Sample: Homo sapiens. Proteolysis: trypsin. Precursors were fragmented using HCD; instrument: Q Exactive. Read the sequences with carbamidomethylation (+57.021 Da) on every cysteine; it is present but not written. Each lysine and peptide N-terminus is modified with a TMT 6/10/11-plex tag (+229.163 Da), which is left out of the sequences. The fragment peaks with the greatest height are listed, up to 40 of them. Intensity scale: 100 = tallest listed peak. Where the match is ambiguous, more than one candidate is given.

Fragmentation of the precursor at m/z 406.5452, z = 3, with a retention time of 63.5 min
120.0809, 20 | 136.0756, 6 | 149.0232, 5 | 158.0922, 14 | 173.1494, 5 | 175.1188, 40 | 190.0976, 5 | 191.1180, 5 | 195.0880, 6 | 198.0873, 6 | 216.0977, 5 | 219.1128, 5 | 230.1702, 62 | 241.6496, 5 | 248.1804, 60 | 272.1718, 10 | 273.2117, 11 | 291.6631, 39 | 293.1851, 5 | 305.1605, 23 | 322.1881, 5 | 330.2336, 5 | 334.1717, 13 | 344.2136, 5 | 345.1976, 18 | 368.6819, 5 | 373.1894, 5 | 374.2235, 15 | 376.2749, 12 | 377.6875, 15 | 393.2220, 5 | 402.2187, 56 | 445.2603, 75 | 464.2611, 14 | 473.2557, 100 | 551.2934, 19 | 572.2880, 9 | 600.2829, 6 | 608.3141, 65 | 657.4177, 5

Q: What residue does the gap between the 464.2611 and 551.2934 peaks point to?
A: The separation is 87.0323, consistent with serine (S) at residue mass 87.0320.

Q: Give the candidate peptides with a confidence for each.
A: DGAHGSAAFR (0.99)

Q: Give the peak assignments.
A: 175.1188 -> y1; 322.1881 -> y2; 393.2220 -> y3; 464.2611 -> y4; 551.2934 -> y5; 608.3141 -> y6; 373.1894 -> y7++; 345.1976 -> b1; 402.2187 -> b2; 473.2557 -> b3; 334.1717 -> b5++; 377.6875 -> b6++; 158.0922 -> y1-NH3; 305.1605 -> y2-NH3; 368.6819 -> b6-H2O++; 374.2235 -> a2; 445.2603 -> a3; 191.1180 -> internal AF-CO; 195.0880 -> internal HG; 198.0873 -> internal GSA-H2O; 216.0977 -> internal GSA; 219.1128 -> internal AF; 120.0809 -> imm F; 230.1702 -> tag ion